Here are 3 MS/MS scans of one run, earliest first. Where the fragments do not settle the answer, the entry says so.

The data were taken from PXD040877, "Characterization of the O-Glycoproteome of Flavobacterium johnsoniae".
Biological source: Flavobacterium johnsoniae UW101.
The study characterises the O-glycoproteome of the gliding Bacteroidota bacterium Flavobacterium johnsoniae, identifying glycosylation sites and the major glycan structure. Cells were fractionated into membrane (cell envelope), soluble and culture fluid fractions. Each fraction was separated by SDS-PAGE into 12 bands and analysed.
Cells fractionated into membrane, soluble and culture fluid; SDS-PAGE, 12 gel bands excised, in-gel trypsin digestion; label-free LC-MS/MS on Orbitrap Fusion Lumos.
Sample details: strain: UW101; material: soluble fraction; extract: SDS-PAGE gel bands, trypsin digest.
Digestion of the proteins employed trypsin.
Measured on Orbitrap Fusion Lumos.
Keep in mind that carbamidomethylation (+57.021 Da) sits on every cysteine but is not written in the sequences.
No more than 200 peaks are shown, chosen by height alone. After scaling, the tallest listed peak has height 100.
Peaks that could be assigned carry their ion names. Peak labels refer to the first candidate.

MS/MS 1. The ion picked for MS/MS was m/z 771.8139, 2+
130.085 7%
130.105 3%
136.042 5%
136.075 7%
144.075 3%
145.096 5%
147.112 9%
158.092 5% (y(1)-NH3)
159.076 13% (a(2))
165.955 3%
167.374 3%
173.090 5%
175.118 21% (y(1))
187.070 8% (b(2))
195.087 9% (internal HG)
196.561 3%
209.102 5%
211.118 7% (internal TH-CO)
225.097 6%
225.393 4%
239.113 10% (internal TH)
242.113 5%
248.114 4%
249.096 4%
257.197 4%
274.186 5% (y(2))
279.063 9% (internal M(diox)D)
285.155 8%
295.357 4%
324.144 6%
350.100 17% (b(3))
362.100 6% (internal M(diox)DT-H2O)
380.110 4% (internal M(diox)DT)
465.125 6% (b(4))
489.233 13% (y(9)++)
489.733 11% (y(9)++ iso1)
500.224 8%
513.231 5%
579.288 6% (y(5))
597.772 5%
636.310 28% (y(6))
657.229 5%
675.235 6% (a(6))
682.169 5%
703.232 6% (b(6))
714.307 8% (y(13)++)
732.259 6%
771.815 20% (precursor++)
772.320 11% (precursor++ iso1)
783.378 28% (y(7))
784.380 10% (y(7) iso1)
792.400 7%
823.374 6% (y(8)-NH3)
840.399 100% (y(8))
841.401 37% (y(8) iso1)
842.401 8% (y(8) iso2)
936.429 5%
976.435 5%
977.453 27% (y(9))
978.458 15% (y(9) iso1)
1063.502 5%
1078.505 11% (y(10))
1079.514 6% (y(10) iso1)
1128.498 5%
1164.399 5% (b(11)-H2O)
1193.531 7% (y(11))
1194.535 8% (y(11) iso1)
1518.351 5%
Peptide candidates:
1) DAM(diox)DTHGFGMSSVR (confidence 90%)
Monoisotopic mass: 1541.6239 Da | Protein match: 2-amino-3-ketobutyrate coenzyme A ligase (kbl, A5FM40) | Residues: 67-80

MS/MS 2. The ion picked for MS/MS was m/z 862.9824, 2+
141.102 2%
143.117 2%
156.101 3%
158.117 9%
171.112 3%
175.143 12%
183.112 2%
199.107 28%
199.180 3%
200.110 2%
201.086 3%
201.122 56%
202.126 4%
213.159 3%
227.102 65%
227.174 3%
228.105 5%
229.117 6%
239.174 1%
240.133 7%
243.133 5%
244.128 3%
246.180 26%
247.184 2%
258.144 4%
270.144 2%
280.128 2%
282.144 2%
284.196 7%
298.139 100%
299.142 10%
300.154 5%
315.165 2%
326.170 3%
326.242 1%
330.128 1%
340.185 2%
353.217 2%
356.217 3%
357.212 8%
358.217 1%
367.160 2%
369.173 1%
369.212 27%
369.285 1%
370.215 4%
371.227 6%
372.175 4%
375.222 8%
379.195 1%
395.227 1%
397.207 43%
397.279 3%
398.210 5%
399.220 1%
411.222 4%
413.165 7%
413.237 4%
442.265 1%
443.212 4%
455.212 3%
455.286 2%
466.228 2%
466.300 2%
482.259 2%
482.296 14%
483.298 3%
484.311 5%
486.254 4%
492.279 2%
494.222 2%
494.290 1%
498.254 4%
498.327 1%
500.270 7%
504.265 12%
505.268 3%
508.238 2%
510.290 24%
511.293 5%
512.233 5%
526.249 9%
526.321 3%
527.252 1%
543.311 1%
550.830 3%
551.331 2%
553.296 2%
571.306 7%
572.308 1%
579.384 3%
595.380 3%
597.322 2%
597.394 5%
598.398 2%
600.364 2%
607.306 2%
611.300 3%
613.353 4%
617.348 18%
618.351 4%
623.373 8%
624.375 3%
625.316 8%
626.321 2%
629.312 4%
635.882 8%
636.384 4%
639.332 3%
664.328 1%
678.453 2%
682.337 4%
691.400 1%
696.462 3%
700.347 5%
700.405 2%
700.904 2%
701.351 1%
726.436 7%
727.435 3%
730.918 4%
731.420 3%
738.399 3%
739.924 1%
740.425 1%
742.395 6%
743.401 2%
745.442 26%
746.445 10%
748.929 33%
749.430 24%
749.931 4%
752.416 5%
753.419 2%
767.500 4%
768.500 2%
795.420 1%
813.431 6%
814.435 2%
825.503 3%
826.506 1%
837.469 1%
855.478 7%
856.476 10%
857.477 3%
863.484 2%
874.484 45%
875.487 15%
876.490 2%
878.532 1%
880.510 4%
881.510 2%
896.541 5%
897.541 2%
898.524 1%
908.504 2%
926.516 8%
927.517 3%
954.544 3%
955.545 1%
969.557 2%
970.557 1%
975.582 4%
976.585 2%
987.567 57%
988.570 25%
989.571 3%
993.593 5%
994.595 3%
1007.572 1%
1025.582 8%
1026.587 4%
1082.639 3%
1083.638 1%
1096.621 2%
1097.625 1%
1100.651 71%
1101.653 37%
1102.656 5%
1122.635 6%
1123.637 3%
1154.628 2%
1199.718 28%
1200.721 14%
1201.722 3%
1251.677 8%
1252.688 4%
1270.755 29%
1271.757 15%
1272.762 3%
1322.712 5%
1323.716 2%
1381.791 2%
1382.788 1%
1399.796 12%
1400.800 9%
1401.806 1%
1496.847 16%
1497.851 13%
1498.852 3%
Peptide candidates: unidentified

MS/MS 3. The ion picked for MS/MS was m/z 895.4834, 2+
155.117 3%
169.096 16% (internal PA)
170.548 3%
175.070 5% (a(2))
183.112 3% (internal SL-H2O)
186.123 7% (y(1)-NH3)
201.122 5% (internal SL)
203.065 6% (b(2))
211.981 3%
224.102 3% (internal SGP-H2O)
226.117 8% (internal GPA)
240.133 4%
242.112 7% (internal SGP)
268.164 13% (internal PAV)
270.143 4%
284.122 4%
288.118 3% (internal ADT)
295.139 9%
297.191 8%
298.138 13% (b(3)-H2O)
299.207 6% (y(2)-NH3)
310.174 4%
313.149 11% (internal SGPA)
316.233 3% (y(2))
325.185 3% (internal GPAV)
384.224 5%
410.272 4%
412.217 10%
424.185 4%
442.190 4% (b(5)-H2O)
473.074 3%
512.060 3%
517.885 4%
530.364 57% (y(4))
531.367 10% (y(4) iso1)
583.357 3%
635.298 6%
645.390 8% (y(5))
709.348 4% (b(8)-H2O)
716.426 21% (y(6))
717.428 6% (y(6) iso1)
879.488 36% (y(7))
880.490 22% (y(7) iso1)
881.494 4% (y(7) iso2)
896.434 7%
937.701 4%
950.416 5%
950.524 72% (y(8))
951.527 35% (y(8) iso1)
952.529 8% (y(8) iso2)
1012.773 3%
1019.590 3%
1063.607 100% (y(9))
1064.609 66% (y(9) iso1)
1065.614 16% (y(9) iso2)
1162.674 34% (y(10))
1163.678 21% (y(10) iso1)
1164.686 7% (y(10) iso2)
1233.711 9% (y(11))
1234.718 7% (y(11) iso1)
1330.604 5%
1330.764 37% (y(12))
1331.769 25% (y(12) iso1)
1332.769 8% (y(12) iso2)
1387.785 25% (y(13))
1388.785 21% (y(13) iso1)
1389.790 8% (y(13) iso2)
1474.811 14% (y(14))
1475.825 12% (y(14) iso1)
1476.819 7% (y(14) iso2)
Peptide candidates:
1) DSLSGPAVIAYADTLIR(me2) (confidence 90%)
Monoisotopic mass: 1788.9622 Da | Protein match: Nucleotidyl transferase (Fjoh_1064, A5FL23) | Residues: 101-117